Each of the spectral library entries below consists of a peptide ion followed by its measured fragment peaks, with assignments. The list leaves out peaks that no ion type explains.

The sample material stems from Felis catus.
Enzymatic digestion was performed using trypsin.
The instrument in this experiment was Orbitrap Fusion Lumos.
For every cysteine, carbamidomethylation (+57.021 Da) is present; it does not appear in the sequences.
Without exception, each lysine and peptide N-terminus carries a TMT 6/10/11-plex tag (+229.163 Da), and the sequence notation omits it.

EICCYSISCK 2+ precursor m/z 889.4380
230.170 (1.000) (intact tag)
331.219 (0.266) (a1)
359.213 (0.558) (b1)
376.276 (0.562) (y1)
444.306 (0.322) (a2)
472.294 (0.396) (b2)
536.305 (0.327) (y2)
623.339 (0.800) (y3)
792.356 (0.505) (b4)
823.458 (0.340) (y5)
880.427 (0.449) (parent-H2O 2+)
1042.456 (0.754) (b6)
1306.577 (0.513) (y8)
1419.666 (0.409) (y9)
Certainty: confident

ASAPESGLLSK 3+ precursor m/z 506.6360
230.169 (0.352) (intact tag)
376.275 (0.466) (y1)
388.239 (0.079) (b2)
431.282 (0.057) (a3)
459.276 (0.559) (b3)
463.307 (1.000) (y2)
576.390 (0.530) (y3)
685.370 (0.179) (b5)
772.404 (0.108) (b6)
811.412 (0.140) (b7-H2O)
829.423 (0.860) (b7)
914.511 (0.090) (a8)
942.506 (0.181) (b8)
Certainty: confident

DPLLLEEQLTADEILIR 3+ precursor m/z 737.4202
101.071 (0.074) (immonium Q)
102.055 (0.109) (immonium E)
175.119 (0.151) (y1)
197.128 (0.055) (internal-LT-H2O)
215.139 (0.060) (internal-LT)
230.170 (0.120) (intact tag)
240.098 (0.117) (internal-EQ-H2O)
241.082 (0.095) (internal-EE-H2O)
242.150 (0.150) (internal-QL)
243.134 (0.096) (internal-LE)
258.108 (0.080) (internal-EQ)
259.092 (0.067) (internal-EE)
288.203 (0.070) (y2)
345.197 (0.118) (b1)
401.286 (0.058) (y3)
514.370 (0.077) (y4)
527.339 (0.074) (a3)
555.334 (0.308) (b3)
640.423 (0.121) (a4)
643.414 (0.213) (y5)
668.418 (1.000) (b4)
758.439 (0.190) (y6)
781.502 (0.596) (b5)
829.477 (0.335) (y7)
910.543 (0.369) (b6)
930.524 (0.709) (y8)
1025.593 (0.052) (y9-H2O)
1039.586 (0.181) (b7)
1043.607 (0.273) (y9)
1154.641 (0.076) (y10-NH3)
1167.643 (0.108) (b8)
1171.663 (0.119) (y10)
1300.709 (0.064) (y11)
Certainty: confident

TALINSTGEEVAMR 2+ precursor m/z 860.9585
175.119 (0.756) (y1)
230.170 (0.994) (intact tag)
331.217 (0.491) (b1)
402.254 (1.000) (b2)
476.264 (0.297) (y4)
515.339 (0.984) (b3)
605.303 (0.397) (y5)
628.422 (0.343) (b4)
852.452 (0.743) (parent-NH3 2+)
1206.578 (0.364) (y11)
Certainty: confident

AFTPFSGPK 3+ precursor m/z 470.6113
120.081 (0.518) (immonium F)
230.170 (0.562) (intact tag)
237.168 (0.384) (y2 2+)
273.213 (0.090) (a1)
301.208 (0.116) (b1)
376.276 (0.889) (y1)
448.275 (0.282) (b2)
473.329 (0.409) (y2)
530.350 (0.234) (y3)
531.311 (0.171) (b3-H2O)
549.324 (1.000) (b3)
617.381 (0.234) (y4)
793.445 (0.148) (b5)
Certainty: confident